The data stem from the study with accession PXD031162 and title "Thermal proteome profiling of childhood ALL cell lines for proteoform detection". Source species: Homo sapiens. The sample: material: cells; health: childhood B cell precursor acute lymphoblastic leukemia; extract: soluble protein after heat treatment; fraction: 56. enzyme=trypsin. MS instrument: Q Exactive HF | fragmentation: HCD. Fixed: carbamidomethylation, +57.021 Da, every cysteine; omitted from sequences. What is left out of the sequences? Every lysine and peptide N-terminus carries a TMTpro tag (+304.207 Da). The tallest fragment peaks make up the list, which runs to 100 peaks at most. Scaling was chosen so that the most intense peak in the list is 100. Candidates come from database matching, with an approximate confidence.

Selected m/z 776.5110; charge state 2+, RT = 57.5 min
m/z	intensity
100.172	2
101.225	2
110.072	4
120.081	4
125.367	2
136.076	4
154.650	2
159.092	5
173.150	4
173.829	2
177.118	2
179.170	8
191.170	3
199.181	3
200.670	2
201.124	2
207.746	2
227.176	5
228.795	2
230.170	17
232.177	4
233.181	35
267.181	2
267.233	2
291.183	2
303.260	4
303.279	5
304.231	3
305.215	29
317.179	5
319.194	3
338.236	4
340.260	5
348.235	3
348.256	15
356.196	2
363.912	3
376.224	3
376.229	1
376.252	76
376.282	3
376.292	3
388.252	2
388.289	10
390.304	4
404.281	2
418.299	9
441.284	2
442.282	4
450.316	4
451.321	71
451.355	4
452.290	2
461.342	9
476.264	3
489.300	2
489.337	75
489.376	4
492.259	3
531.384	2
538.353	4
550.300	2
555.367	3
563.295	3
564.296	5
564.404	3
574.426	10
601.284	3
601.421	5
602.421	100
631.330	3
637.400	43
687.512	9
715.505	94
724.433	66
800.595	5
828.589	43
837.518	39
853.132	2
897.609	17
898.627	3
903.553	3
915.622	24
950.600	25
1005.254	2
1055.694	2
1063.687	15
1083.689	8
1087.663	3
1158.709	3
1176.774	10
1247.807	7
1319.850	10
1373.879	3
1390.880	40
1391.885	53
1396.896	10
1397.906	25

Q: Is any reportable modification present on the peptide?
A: No, none to report.

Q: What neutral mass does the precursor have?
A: Take the m/z, subtract 1.00728, multiply what remains by 2, and you get 1551.007 Da.

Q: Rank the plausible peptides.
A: ALLLLSWK (prob. 99%)

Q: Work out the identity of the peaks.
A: 451.32 (y1); 637.40 (y2); 724.43 (y3); 837.52 (y4); 950.60 (y5); 1063.69 (y6); 1176.77 (y7); 376.25 (b1); 489.34 (b2); 602.42 (b3); 715.51 (b4); 828.59 (b5); 915.62 (b6); 897.61 (b6-18); 1083.69 (b7-18); 348.26 (a1); 461.34 (a2); 574.43 (a3); 687.51 (a4); 800.60 (a5); 199.18 (int(LL-28)); 201.12 (int(LS)); 227.18 (int(LL)); 340.26 (int(LLL)); 159.09 (immonium W); 305.22 (tag ion)

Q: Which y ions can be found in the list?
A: y1, y2, y3, y4, y5, y6 and y7.

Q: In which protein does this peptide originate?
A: Dipeptidyl peptidase 9 (DPP9, Q86TI2), residues 99 to 106.

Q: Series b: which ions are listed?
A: b1, b2, b3, b4, b5 and b6.

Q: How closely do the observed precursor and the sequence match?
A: The theoretical value, m/z 776.5095, yields a relative error of +1.9 ppm.